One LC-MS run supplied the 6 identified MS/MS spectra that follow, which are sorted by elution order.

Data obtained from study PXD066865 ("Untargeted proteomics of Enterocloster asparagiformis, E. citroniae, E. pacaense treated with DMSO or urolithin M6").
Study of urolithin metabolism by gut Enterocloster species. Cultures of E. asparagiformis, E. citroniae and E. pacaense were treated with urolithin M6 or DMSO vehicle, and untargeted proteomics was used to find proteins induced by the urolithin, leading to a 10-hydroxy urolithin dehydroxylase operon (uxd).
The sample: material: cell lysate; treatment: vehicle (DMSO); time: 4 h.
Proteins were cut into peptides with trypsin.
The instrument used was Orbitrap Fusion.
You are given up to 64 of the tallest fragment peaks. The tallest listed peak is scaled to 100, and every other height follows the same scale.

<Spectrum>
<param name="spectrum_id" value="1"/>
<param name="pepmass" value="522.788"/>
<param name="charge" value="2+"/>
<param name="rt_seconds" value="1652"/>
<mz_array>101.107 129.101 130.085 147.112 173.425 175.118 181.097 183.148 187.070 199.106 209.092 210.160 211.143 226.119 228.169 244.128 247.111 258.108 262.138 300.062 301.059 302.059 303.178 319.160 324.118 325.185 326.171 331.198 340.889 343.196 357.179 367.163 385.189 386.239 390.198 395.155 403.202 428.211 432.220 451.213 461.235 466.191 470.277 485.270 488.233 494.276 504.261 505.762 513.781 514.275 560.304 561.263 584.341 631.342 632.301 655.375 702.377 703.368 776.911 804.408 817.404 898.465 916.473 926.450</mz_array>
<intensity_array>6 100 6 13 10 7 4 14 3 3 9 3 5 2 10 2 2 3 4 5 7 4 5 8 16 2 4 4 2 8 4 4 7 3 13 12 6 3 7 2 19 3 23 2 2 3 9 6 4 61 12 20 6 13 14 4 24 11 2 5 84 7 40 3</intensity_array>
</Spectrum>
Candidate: KVDAAVAAGDK
Confidence in the match: near certain
Other candidates: n/a
Chemical formula: C44H77N13O16
Theoretical neutral mass: 1043.5611 Da
Peak identities:
- y1-H2O, 129.101
- y9, 817.404
- p-NH3++, 514.275
- y10, 916.473
- y8, 702.377
- y5, 461.235
- y4, 390.198
- y7, 631.342
- y1, 147.112
- y6, 560.304
- b2, 228.169
- y3, 319.160
- b3, 343.196
- b10, 898.465
- y1-NH3, 130.085
- a1, 101.107
- b6, 584.341
- b2-NH3, 211.143
- p-H2O++, 513.781
- y2, 262.138
- b3-NH3, 326.171
- b7, 655.375
- internal VDAA, 357.179
- internal DA, 187.070
- b2-H2O, 210.160
- internal DAA, 258.108
- b5, 485.270
- y2-H2O, 244.128
- b3-H2O, 325.185

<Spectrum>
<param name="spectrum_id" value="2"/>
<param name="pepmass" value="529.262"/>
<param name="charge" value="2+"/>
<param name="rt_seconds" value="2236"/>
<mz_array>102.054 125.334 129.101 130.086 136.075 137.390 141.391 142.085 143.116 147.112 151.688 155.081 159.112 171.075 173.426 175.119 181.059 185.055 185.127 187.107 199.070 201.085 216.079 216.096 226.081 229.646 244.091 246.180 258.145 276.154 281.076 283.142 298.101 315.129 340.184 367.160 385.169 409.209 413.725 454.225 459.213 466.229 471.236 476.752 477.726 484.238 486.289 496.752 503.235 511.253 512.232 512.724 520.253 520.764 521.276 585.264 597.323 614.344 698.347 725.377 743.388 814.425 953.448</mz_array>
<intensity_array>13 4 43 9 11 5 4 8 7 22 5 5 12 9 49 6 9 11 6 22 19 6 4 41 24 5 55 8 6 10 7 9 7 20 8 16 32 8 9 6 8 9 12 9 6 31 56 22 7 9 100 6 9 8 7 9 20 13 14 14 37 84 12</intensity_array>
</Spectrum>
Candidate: NEAEQPLEK
Confidence in the match: near certain
Other candidates: n/a
Chemical formula: C44H72N12O18
Theoretical neutral mass: 1056.5088 Da
Peak identities:
- y7, 814.425
- y4, 486.289
- b2, 244.091
- y1-H2O, 129.101
- a2, 216.096
- y6, 743.388
- b2-H2O, 226.081
- y1, 147.112
- b3, 315.129
- y5-NH3, 597.323
- y6-H2O, 725.377
- y5, 614.344
- immonium E, 102.054
- y2, 276.154
- p-H2O++, 520.253
- y1-NH3, 130.086
- internal PLE, 340.184
- b3-NH3, 298.101
- internal EA, 201.085
- y2-H2O, 258.145

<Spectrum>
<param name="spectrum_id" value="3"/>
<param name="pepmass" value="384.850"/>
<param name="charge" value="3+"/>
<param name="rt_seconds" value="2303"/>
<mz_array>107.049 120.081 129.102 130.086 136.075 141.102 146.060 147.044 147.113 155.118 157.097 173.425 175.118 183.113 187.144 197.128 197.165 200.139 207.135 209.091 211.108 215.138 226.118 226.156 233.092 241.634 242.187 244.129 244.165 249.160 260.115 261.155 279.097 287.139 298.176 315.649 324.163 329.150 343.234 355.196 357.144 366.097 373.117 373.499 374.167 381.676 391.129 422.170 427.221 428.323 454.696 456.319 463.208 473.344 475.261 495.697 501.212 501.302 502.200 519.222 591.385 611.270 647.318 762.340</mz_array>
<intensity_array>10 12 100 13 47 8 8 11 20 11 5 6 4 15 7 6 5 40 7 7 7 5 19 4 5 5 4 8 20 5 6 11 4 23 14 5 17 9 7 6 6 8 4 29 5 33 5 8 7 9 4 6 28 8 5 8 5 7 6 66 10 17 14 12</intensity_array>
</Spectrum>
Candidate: NLYDKPC[+58.0055]NK
Confidence in the match: very likely
Other candidates: n/a
Peak identities:
- y1-H2O, 129.102
- y4, 519.222
- immonium Y, 136.075
- a2, 200.139
- y6++, 381.676
- y7++, 463.208
- y1, 147.113
- y5++, 324.163
- y5, 647.318
- y1-NH3, 130.086
- y6, 762.340
- y2, 261.155
- y2-NH3, 244.129
- y3, 422.170
- b2-NH3, 211.108
- y4-NH3, 502.200
- y4++, 260.115
- y4-H2O, 501.212
- b3-NH3, 374.167
- y5-NH3++, 315.649
- internal YD, 279.097
- internal KP, 226.156
- y7-NH3++, 454.696
- internal PC[+58.0055]N, 373.117

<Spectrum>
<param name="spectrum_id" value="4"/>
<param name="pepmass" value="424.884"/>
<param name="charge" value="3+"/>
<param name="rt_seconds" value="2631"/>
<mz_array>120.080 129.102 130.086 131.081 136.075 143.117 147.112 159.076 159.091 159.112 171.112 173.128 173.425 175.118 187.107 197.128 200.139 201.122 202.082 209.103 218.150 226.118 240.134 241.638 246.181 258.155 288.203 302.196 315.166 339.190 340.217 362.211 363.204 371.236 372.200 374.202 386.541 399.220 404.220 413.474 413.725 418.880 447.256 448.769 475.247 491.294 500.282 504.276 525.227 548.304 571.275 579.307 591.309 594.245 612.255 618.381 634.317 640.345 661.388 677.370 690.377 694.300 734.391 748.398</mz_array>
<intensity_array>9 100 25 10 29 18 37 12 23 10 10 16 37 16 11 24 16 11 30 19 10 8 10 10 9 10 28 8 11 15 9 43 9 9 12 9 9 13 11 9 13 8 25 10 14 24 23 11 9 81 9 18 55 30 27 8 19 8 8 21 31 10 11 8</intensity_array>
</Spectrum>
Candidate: AHMGAGSITSNVK
Confidence in the match: near certain
Other candidates: n/a
Chemical formula: C52H89N17O18S
Theoretical neutral mass: 1271.6292 Da
Peak identities:
- y1-H2O, 129.102
- y5, 548.304
- y1, 147.112
- b7-H2O, 594.245
- b7, 612.255
- y1-NH3, 130.086
- y4, 447.256
- b2, 209.103
- y2, 246.181
- b6, 525.227
- y6, 661.388
- p-H2O+++, 418.880

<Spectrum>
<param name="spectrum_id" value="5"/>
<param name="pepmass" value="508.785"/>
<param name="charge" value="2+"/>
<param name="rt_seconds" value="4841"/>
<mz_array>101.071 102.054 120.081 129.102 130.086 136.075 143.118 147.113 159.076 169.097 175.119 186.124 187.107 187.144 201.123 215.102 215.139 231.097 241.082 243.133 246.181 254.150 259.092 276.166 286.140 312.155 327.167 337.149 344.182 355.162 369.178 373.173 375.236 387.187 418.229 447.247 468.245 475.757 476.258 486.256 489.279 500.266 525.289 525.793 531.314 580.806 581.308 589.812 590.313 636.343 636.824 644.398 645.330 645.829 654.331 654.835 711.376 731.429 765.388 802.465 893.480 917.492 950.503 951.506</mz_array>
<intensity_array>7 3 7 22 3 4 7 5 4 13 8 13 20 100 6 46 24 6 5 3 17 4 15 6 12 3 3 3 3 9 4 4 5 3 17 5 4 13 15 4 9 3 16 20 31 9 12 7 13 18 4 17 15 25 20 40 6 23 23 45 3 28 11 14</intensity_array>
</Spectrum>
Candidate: VDASIIGDVK
Confidence in the match: near certain
Other candidates: n/a
Chemical formula: C44H77N11O16
Theoretical neutral mass: 1015.5550 Da
Peak identities:
- b2, 215.102
- y8, 802.465
- y5, 531.314
- y9, 917.492
- y7, 731.429
- y1-H2O, 129.102
- a2, 187.107
- y4, 418.229
- y6, 644.398
- y2, 246.181
- b3, 286.140
- b4-H2O, 355.162
- y1, 147.113
- b5-H2O, 468.245
- b4, 373.173
- b5, 486.256
- y3-NH3, 344.182
- internal DASI, 387.187
- p-NH3++, 500.266
- y1-NH3, 130.086
Probable co-eluting peptide: TLEEVGKEFNVTR, 3+, precursor 507.93. Ions: y1 175.119, b2 215.139, y2 276.166, y3 375.236, y4 489.279, y5 636.343, y6 765.388, y7 893.480, y8 950.503

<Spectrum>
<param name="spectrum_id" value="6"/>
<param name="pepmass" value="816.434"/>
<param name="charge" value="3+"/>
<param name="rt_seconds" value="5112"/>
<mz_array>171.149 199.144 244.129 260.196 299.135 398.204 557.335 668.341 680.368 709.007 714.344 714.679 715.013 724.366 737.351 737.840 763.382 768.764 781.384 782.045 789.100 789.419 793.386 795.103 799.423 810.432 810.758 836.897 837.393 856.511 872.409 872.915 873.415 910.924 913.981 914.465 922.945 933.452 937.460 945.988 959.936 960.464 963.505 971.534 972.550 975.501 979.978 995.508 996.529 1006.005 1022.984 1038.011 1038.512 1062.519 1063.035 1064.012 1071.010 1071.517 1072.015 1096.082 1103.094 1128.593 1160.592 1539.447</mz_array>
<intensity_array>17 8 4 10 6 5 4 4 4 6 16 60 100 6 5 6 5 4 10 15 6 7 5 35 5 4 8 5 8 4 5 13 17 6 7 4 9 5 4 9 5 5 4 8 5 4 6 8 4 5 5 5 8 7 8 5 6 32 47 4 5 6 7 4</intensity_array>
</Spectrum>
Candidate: KDTIVNM(+15.99)GGM(+15.99)IGVKDGESPLILK
Confidence in the match: very likely
Other candidates: n/a
Chemical formula: C105H183N27O35S2
Theoretical neutral mass: 2446.2811 Da
Peak identities:
- p-CH4SO+++, 795.103
- y2, 260.196
- y18++, 945.988
- b20++ 13C, 1038.512
- y9, 971.534
- p-NH3+++, 810.758
- y19++, 995.508
- y18-CH4SO++, 913.981
- b20++, 1038.011
- y8, 856.511
- b5, 557.335
- p-H2O+++, 810.432
- y18-NH3++, 937.460
- b2, 244.129